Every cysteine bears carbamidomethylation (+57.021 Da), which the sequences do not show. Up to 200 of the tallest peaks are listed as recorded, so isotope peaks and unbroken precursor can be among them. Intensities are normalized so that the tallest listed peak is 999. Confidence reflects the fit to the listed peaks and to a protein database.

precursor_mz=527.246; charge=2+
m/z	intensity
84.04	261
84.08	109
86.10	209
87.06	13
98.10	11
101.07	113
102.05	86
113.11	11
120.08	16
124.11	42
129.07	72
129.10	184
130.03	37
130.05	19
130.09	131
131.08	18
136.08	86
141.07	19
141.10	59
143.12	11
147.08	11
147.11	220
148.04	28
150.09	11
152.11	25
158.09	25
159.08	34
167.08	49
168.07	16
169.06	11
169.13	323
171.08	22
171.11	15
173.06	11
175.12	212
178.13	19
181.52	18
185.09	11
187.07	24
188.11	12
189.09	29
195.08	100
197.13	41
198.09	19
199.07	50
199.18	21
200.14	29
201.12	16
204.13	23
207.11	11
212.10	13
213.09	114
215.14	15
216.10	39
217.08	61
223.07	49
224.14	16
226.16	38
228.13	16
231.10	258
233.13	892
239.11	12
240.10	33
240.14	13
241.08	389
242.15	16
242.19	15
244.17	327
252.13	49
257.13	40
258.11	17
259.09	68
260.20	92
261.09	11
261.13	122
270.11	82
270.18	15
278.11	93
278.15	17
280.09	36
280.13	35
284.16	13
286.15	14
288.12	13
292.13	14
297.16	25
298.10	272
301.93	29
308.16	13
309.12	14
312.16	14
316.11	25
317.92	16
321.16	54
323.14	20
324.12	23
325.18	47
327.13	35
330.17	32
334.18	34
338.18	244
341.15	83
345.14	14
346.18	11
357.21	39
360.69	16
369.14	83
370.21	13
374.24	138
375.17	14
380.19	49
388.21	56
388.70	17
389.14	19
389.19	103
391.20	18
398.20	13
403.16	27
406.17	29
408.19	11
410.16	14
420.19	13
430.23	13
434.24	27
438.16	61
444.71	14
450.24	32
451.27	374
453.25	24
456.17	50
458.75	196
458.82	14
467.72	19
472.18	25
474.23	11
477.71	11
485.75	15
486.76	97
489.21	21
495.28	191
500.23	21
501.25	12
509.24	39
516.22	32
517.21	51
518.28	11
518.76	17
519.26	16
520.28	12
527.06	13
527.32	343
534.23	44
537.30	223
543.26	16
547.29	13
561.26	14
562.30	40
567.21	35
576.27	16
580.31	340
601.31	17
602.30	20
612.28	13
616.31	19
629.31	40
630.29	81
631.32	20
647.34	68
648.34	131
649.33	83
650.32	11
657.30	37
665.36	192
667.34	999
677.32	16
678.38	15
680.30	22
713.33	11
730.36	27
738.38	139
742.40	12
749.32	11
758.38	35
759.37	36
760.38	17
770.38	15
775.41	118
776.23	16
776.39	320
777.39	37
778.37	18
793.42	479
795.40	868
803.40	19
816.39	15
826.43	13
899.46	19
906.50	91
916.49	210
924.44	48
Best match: EEGASELYR (high)
Calculated mass: 1052.4775 Da
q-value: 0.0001
From protein: Adenine nucleotide transporter bt1 (KIW84_060801, A0A9D4W3W1)
Protein positions: 275-283
Taxon: Pisum sativum
Measured neutral mass: 1052.477 Da
What each peak is:
m/z 175.12: y(1)
m/z 338.18: y(2)
m/z 451.27: y(3)
m/z 580.31: y(4)
m/z 667.34: y(5)
m/z 334.18: y(5)++
m/z 738.38: y(6)
m/z 795.40: y(7)
m/z 398.20: y(7)++
m/z 924.44: y(8)
m/z 259.09: b(2)
m/z 316.11: b(3)
m/z 158.09: y(1)-NH3
m/z 321.16: y(2)-NH3
m/z 434.24: y(3)-NH3
m/z 562.30: y(4)-H2O
m/z 649.33: y(5)-H2O
m/z 650.32: y(5)-NH3
m/z 360.69: y(6)-H2O++
m/z 778.37: y(7)-NH3
m/z 241.08: b(2)-H2O
m/z 298.10: b(3)-H2O
m/z 369.14: b(4)-H2O
m/z 456.17: b(5)-H2O
m/z 102.05: a(1)
m/z 231.10: a(2)
m/z 288.12: a(3)
m/z 198.09: internal-GAS-H2O
m/z 216.10: internal-GAS
m/z 240.10: internal-EGA-H2O
m/z 258.11: internal-EGA
m/z 312.16: internal-SEL-H2O
m/z 330.17: internal-SEL
m/z 345.14: internal-EGAS
m/z 84.04: imm(E-H2O)
m/z 86.10: imm(L/I)
m/z 136.08: imm(Y)
Further peaks fit a co-eluting peptide: M[+15.9949]IQQYNIK [z=2] - y(1) 147.11, y(2) 260.20, b(2) 261.13, y(3) 374.24, y(4) 537.30, y(5) 665.36, b(5) 680.30, y(6) 793.42

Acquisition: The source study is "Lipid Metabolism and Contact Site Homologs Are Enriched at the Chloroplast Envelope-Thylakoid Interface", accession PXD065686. Derived from Lathyrus oleraceus. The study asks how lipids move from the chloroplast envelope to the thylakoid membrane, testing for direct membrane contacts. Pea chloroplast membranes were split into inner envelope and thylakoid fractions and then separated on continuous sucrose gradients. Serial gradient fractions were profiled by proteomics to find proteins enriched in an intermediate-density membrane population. Experimental condition: material: chloroplast membrane fraction; extract: sucrose gradient membrane fraction, in-gel tryptic digest. Digestion of the proteins employed trypsin. Instrument | Orbitrap Eclipse.